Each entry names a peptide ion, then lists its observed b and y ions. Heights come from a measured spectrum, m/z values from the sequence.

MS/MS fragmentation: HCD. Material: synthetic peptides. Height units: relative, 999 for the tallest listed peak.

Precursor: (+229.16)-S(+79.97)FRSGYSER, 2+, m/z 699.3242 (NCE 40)
175.1190|999 y1,
304.1616|50 y2,
391.1936|50 y3,
397.1686|20 b1,
427.7094|10 y7^2,
501.2436|90 y8^2,
547.7471|20 b7^2,
554.2569|70 y4,
611.2784|100 y5,
698.3104|200 y6,
1001.4799|10 y8,
1094.4869|10 b7

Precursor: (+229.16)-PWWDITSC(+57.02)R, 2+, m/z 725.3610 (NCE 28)
175.1190|190 y1,
335.1496|30 y2,
422.1816|30 y3,
513.3023|130 b2,
523.2293|70 y4,
636.3134|999 y5,
699.3816|80 b3,
751.3403|130 y6,
814.4086|769 b4,
927.4926|120 b5,
937.4196|90 y7,
1028.5403|70 b6,
1115.5723|40 b7,
1123.4989|40 y8,
1275.6029|70 b8

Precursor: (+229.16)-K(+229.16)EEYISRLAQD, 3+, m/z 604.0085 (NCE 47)
134.0448|190 y1,
262.1034|90 y2,
294.2177|140 b1^2,
333.1405|20 y3,
358.7390|240 b2^2,
423.2603|999 b3^2,
504.7920|619 b4^2,
561.3340|240 b5^2,
587.4281|50 b1,
602.3256|40 y5,
604.8500|140 b6^2,
682.9006|20 b7^2,
689.3577|120 y6,
716.4707|30 b2,
802.4418|50 y7,
845.5133|60 b3,
965.5051|90 y8,
1008.5766|60 b4,
1094.5476|40 y9,
1208.6927|30 b6,
1223.5902|30 y10

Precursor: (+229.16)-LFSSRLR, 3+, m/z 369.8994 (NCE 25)
144.6051|20 y2^2,
175.1190|719 y1,
222.6557|40 y3^2,
266.1717|130 y4^2,
288.2030|330 y2,
309.6877|70 y5^2,
343.2543|999 b1,
383.2219|310 y6^2,
410.7476|929 b5^2,
444.3041|10 y3,
467.2896|290 b6^2,
490.3227|719 b2,
531.3362|30 y4,
577.3547|260 b3,
618.3682|40 y5,
664.3867|80 b4,
765.4366|70 y6

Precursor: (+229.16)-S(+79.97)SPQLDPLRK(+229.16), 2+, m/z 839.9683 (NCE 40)
376.2757|270 y1,
397.1686|40 b1,
532.3768|30 y2,
598.3716|50 y8^2,
641.8876|30 y9^2,
742.5137|999 y4,
937.4230|30 b6,
970.6247|10 y6,
1195.7361|40 y8

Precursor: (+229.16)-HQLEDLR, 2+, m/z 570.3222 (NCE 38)
175.1190|200 y1,
288.2030|999 y2,
367.2291|140 b1,
369.2108|10 b4^2,
403.2299|40 y3,
426.7243|90 b5^2,
495.2877|130 b2,
608.3718|50 b3,
645.3566|30 y5,
737.4144|70 b4,
773.4152|50 y6,
852.4413|490 b5

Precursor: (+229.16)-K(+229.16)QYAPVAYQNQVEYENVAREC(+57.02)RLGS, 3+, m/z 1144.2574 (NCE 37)
439.7787|240 b3^2,
474.7376|90 y8^2,
475.2972|699 b4^2,
523.8236|160 b5^2,
573.3578|709 b6^2,
581.2933|250 y10^2,
587.4281|529 b1,
592.2872|509 y5,
608.8763|999 b7^2,
690.4080|400 b8^2,
715.4867|400 b2,
721.3298|100 y6,
727.3463|410 y12^2,
754.4373|310 b9^2,
811.4587|350 b10^2,
841.4017|100 y14^2,
875.4880|360 b11^2,
878.5500|420 b3,
925.0223|160 b12^2,
949.5871|699 b4,
989.5436|200 b13^2,
1135.5966|90 b15^2,
1145.7083|170 b6,
1161.5793|90 y10,
1216.7454|320 b7,
1241.5927|300 y21^2,
1277.1112|150 y22^2,
1358.6428|130 y23^2,
1379.8087|80 b8,
1422.6721|90 y24^2

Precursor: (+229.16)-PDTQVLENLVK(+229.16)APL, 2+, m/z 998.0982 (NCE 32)
229.1547|30 y2,
442.2499|210 b2,
543.2976|40 b3,
657.4497|120 y4,
671.3562|90 b4,
756.5181|60 y5,
770.4246|100 b5,
848.5059|739 b11^2,
869.6022|20 y6,
883.5087|110 b6,
884.0245|999 b12^2,
932.5508|30 b13^2,
983.6451|40 y7,
1012.5513|60 b7,
1112.6876|30 y8,
1126.5941|40 b8,
1225.7717|40 y9,
1239.6782|50 b9,
1324.8402|20 y10,
1338.7467|60 b10,
1553.9464|30 y12

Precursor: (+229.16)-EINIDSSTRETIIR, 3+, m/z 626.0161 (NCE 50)
175.1190|959 y1,
201.1472|20 y3^2,
288.2030|110 y2,
359.2128|999 b1,
401.2871|70 y3,
472.2969|470 b2,
502.3347|180 y4,
531.7988|70 y9^2,
586.3398|769 b3,
623.3354|30 b9^2,
631.3774|180 y5,
699.4238|70 b4,
814.4508|190 b5,
901.4828|30 b6,
1089.5625|60 b8

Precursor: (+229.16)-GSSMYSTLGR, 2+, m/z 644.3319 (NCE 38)
175.1190|999 y1,
232.1404|110 y2,
287.1917|150 b1,
345.2245|120 y3,
374.2237|130 b2,
446.2722|40 y4,
461.2557|250 b3,
533.3042|90 y5,
592.2962|749 b4,
696.3675|110 y6,
755.3596|380 b5,
827.4080|70 y7,
842.3915|290 b6,
914.4400|120 y8,
943.4393|310 b7,
1001.4720|80 y9,
1056.5233|50 b8,
1113.5448|170 b9

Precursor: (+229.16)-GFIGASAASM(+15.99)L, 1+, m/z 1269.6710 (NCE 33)
279.1373|50 y2,
287.1917|190 b1,
366.1693|50 y3,
434.2601|869 b2,
437.2065|20 y4,
508.2436|20 y5,
547.3442|859 b3,
595.2756|10 y6,
604.3656|659 b4,
675.4027|869 b5,
723.3342|10 y8,
762.4348|999 b6,
833.4719|889 b7,
904.5090|919 b8,
991.5410|589 b9,
1138.5764|50 b10

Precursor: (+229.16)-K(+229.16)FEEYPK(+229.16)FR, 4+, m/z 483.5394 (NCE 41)
175.1190|879 y1,
294.2177|270 b1^2,
322.1874|140 y2,
367.7519|250 b2^2,
388.7527|260 y4^2,
432.2732|699 b3^2,
470.2843|500 y5^2,
496.7945|999 b4^2,
534.8056|220 y6^2,
537.3234|220 b7^3,
578.3262|380 b5^2,
587.4281|60 b1,
599.3269|90 y7^2,
626.8525|50 b6^2,
672.8611|190 y8^2,
776.4980|210 y4,
939.5613|140 y5,
992.5817|110 b4,
1068.6040|90 y6,
1155.6450|50 b5,
1197.6465|90 y7,
1344.7150|180 y8

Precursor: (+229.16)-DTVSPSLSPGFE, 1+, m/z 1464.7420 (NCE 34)
148.0604|20 y1,
295.1288|90 y2,
345.1971|340 b1,
352.1503|30 y3,
446.2448|529 b2,
449.2031|500 y4,
536.2351|120 y5,
545.3132|679 b3,
632.3453|999 b4,
729.3980|50 b5,
816.4301|490 b6,
833.4039|70 y8,
920.4360|30 y9,
929.5141|440 b7,
1016.5461|519 b8,
1170.6204|50 b10

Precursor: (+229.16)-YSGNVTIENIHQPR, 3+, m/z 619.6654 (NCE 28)
175.1190|150 y1,
272.1717|619 y2,
382.7117|160 y6^2,
400.2303|599 y3,
447.2330|270 y7^2,
537.2870|999 b3,
554.2989|200 y9^2,
650.3733|320 y5,
651.3300|789 b4,
660.8546|140 y11^2,
729.3829|290 b11^2,
750.3984|669 b5,
764.4162|699 y6,
793.4122|490 b12^2,
851.4460|659 b6,
893.4588|779 y7,
964.5301|210 b7,
1006.5428|380 y8,
1107.5906|200 y9